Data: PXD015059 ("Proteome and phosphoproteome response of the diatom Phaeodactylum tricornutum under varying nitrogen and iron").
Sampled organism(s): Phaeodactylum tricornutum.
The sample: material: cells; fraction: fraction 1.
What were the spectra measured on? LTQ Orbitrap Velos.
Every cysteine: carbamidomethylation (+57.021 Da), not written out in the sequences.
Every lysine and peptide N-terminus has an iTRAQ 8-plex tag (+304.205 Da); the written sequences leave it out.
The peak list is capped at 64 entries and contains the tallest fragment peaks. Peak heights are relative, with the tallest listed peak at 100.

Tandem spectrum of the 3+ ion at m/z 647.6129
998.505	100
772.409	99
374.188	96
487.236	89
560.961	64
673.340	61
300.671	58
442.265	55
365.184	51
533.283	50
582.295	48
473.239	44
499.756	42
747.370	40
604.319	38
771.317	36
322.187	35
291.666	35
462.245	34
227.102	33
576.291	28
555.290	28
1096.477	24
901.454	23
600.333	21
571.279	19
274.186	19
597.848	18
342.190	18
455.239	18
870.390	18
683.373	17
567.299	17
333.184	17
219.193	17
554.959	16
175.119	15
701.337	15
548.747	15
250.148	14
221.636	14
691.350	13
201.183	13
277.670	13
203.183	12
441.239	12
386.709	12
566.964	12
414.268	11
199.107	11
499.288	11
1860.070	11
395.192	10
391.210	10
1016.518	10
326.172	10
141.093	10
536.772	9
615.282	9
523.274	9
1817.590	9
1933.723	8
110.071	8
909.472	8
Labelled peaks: 110.071 is imm(H), 175.119 is y1, 199.107 is internal PE-CO, 221.636 is b1^2, 227.102 is internal PE, 250.148 is b2^2, 291.666 is b3-H2O^2, 300.671 is b3^2, 322.187 is y2, 326.172 is internal PEV, 365.184 is b4-H2O^2, 374.188 is b4^2, 391.210 is y3-H3PO4, 414.268 is a1, 442.265 is b1, 462.245 is y4-H3PO4, 487.236 is b6^2, 499.288 is b2, 533.283 is y5-H3PO4, 536.772 is b7^2, 548.747 is y10-H3PO4^2, 571.279 is b8-H3PO4^2, 600.333 is b3, 604.319 is y6-H3PO4, 683.373 is b4-CH4SO, 747.370 is b4, 771.317 is y7-H3PO4, 870.390 is y8-H3PO4, 909.472 is b6-CH4SO, 1096.477 is y10-H3PO4
Best candidate: HGTM(ox)PEVS(ph)AAAS(ph)FR
Reliability: near certain, 99%
Molecular formula: C69[13C]7H123N22[15N]O30P2S
Calculated mass: 1939.8207 Da
Explained intensity: 51%
Bond coverage: 8 of 13